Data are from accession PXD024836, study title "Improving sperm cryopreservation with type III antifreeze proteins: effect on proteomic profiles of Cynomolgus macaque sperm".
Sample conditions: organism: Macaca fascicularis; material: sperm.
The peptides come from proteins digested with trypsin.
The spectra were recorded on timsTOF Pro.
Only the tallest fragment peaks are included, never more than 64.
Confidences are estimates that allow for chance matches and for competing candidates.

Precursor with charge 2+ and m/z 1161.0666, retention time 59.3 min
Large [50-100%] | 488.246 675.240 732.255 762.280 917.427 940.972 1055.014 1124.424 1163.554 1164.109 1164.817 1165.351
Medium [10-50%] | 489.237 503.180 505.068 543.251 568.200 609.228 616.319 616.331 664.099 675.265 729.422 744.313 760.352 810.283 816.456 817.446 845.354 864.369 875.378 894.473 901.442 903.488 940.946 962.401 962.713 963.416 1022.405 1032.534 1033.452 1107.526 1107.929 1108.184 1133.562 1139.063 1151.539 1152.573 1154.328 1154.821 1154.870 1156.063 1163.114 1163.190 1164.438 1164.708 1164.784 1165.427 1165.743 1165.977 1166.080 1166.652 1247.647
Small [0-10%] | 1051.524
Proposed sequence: NVLDC[+57.0215]C[+57.0215]ISLLTESSLKPTDR, probability 99%
Modified residues: carbamidomethylation on C5 and carbamidomethylation on C6
Molecular formula: C96H165N27O35S2
Precursor error: -9.3 ppm
Matched intensity: 17%
Cleavages seen: 10 of 19
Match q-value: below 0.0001
Observed mass: 2320.119 Da
Order not shown by the fragments: N1-C6, P17-R20
Fragment matches: 488.246 = y(4); 762.280 = b(6); 1152.573 = precursor-17^2; 1133.562 = y(10); 729.422 = y(6); 1032.534 = y(9); 616.331 = y(5); 816.456 = y(7); 903.488 = y(8); 962.401 = b(8); 875.378 = b(7)